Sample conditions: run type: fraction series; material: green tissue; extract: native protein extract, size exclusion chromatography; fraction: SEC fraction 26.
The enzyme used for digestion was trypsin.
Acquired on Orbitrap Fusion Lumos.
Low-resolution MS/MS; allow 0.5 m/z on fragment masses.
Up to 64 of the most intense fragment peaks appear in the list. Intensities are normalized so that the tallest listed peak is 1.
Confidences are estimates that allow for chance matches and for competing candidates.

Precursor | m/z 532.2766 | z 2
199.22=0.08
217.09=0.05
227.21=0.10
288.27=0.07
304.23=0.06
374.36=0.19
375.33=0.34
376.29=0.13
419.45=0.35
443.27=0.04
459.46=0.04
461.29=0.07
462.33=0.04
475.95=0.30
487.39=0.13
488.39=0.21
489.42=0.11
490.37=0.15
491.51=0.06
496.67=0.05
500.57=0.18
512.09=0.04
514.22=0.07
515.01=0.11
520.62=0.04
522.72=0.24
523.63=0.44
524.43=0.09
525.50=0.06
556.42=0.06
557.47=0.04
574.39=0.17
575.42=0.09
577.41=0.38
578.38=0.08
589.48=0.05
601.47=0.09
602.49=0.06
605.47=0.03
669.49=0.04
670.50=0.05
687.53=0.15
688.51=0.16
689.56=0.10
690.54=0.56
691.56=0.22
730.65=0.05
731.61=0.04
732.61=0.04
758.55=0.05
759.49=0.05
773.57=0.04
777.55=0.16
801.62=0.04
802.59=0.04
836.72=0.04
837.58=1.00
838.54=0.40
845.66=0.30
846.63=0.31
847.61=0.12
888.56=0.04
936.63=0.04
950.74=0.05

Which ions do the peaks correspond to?
  199.22 a2+
  227.21 b2+
  374.36 b3+
  375.33 y4+
  419.45 y8++
  459.46 a4+
  475.95 y9++
  487.39 b4+
  490.37 y5+
  491.51 y5+ M+1
  523.63 precursor-H2O++
  556.42 b5-H2O+
  574.39 b5+
  577.41 y6+
  578.38 y6+ M+1
  690.54 y7+
  691.56 y7+ M+1
  837.58 y8+
  838.54 y8+ M+1
  950.74 y9+

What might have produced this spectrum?
1) ILM[Oxidation]LSDGNGK [99%]

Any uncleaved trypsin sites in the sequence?
None.

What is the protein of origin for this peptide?
Glutaredoxin-dependent peroxiredoxin (SELMODRAFT_28066, D8R098), residues 95 to 104 (other genes whose proteins hold it: 1).

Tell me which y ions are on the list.
y4, y5, y6, y7, y8 and y9.

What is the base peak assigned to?
The peak at m/z 837.58 is the ion y8+, which here means the last 8 residues (MLSDGNGK), charge 1+.